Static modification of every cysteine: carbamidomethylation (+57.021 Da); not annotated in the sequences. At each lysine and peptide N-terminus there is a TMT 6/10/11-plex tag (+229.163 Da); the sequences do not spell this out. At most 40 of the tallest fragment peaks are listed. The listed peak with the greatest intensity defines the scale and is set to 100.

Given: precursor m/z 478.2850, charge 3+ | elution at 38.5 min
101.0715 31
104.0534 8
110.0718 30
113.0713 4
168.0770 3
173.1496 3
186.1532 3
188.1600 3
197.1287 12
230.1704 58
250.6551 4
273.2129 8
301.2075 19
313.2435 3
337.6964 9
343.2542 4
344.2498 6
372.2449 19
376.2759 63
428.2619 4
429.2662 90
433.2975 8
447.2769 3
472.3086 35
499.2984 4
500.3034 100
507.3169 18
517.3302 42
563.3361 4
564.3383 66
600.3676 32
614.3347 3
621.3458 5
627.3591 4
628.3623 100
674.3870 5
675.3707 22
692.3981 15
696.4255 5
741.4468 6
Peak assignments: 500.3034 [b(4)], 628.3623 [b(5)], 429.2662 [b(3)], 564.3383 [y(3)], 376.2759 [y(1)], 230.1704 [tag ion], 472.3086 [a(4)], 600.3676 [a(5)], 101.0715 [Imm-Q], 675.3707 [y(4)-NH3], 301.2075 [b(1)], 372.2449 [b(2)], 507.3169 [y(2)], 692.3981 [y(4)], 273.2129 [a(1)], 104.0534 [Imm-M], 741.4468 [b(6)], 344.2498 [a(2)], 674.3870 [y(4)-H2O]
Call: AAGAQIQGMK (0.99)
Mods: only the fixed ones
Molecular formula: C56[13C]8H111N15[15N]2O17S
Monoisotopic mass: 1431.8274 Da
Share of listed intensity explained: 81%
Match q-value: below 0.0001
Observed mass: 1431.833 Da
Stretches of unproven order: none

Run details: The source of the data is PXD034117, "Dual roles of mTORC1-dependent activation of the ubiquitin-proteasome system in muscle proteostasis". Sampled organism(s): Mus musculus. Experimental condition: material: skeletal muscle. The peptides result from digestion with trypsin. Acquisition was done on Q Exactive HF.